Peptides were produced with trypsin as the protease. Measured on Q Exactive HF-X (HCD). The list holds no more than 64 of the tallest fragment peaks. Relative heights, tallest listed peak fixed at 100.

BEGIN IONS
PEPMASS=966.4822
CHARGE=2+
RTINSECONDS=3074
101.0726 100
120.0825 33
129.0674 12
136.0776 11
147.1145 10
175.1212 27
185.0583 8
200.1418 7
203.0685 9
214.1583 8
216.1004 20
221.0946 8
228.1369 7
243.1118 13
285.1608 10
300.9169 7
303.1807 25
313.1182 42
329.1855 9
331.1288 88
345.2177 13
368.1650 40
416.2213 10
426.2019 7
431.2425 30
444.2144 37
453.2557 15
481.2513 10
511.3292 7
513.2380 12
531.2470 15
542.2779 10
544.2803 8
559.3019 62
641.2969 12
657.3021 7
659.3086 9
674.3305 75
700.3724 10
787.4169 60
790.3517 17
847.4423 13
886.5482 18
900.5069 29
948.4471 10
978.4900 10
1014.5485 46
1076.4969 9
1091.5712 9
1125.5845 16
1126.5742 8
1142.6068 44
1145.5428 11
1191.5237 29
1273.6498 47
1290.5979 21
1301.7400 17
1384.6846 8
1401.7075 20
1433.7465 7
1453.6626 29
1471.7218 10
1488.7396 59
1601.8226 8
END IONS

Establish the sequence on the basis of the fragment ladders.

A neutral mass of 1930.950 Da follows from the precursor at m/z 966.4822 with charge 2+.

Stepping through the y ions from the C-terminus, beginning from water plus a proton (19.018):
y1 175.1212: +156.1034 = R
y2 303.1807: +128.0595 = Q
y3 431.2425: +128.0618 = Q
y4 559.3019: +128.0594 = Q
y5 674.3305: +115.0286 = D
y6 787.4169: +113.0864 = L/I
y7 900.5069: +113.0900 = L/I
y8 1014.5485: +114.0416 = N
y9 1142.6068: +128.0583 = Q
y10 1273.6498: +131.0430 = M
y11 1401.7075: +128.0577 = Q
y12 1488.7396: +87.0321 = S
y13 1601.8226: +113.0830 = L/I
Gap between the last y ion and the whole peptide (MH+): 330.13 = a gap that this step does not resolve

b ions, from the N-terminus, starting at a proton (1.007):
b2 203.0685: +202.0612 = possibly A + M, or C + V, or D + S (order not shown)
b3 331.1288: +128.0603 = Q
b4 444.2144: +113.0856 = L/I
b5 531.2470: +87.0326 = S
b6 659.3086: +128.0616 = Q
b7 790.3517: +131.0431 = M
b? 1145.5428: +355.1911 = a gap that this step does not resolve

Putting the steps together: <gap 202.0612>QLSQMQNLLDQQQR. This is not a full sequence. Any L could be I.

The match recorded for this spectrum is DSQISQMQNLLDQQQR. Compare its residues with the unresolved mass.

The gap of 202.0612 is DS, calculated 202.059.
The whole peptide comes to 1930.917 Da, against 1930.950 measured.

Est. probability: 99%
Labelled peaks:
immonium Q: 101.0726
y1+: 175.1212
b2-H2O+: 185.0583
internal NL-CO: 200.1418
b2+: 203.0685
internal SQ: 216.1004
internal NL: 228.1369
internal QN: 243.1118
y2+: 303.1807
b3-H2O+: 313.1182
internal SQI: 329.1855
b3+: 331.1288
a4+: 416.2213
b4-H2O+: 426.2019
y3+: 431.2425
b4+: 444.2144
b5-H2O+: 513.2380
b5+: 531.2470
y4-NH3+: 542.2779
y4+: 559.3019
b6-H2O+: 641.2969
y5-NH3+: 657.3021
b6+: 659.3086
y5+: 674.3305
y6+: 787.4169
b7+: 790.3517
y7+: 900.5069
y8+: 1014.5485
y9-NH3+: 1125.5845
y9+: 1142.6068
b10+: 1145.5428
y10+: 1273.6498
y11-NH3+: 1384.6846
y11+: 1401.7075
y12-NH3+: 1471.7218
y12+: 1488.7396
y13+: 1601.8226